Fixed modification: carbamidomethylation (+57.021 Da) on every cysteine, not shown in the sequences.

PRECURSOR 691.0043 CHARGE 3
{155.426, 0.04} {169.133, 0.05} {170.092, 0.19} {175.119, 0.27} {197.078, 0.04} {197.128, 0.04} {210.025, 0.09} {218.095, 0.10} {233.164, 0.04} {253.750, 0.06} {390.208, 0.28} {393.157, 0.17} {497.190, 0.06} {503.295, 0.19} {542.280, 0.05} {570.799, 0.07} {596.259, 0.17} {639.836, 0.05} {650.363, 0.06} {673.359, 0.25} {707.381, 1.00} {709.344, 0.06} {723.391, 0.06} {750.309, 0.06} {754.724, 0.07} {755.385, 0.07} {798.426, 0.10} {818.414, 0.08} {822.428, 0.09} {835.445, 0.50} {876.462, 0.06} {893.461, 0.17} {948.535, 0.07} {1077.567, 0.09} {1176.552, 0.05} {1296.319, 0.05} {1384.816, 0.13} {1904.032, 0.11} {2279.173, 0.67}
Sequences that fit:
#1 NMFIDELMELQGFLSQR [firm, 99%]
Precursor error: -0.2 ppm; Share of listed intensity explained: 50%; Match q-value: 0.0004; Protein match: CDK5 regulatory subunit-associated protein 3 (NEMVEDRAFT_v1g165217, A7S1A2)
Peaks accounted for: y6 = 707.381; y7 = 835.445; y3 = 390.208; y1 = 175.119; y4 = 503.295; b3 = 393.157; a2 = 218.095; y9 = 1077.567; y7-17 = 818.414; y8 = 948.535; b6 = 750.309; y5 = 650.363

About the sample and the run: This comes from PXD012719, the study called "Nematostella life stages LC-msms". Sample species: Nematostella vectensis. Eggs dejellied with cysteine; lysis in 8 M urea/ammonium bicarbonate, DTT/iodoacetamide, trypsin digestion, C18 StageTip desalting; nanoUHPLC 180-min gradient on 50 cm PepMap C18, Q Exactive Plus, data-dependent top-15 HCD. Proteins were cut into peptides with trypsin. Fragment m/z values are singly charged equivalents where a charge could be assigned, and as recorded otherwise.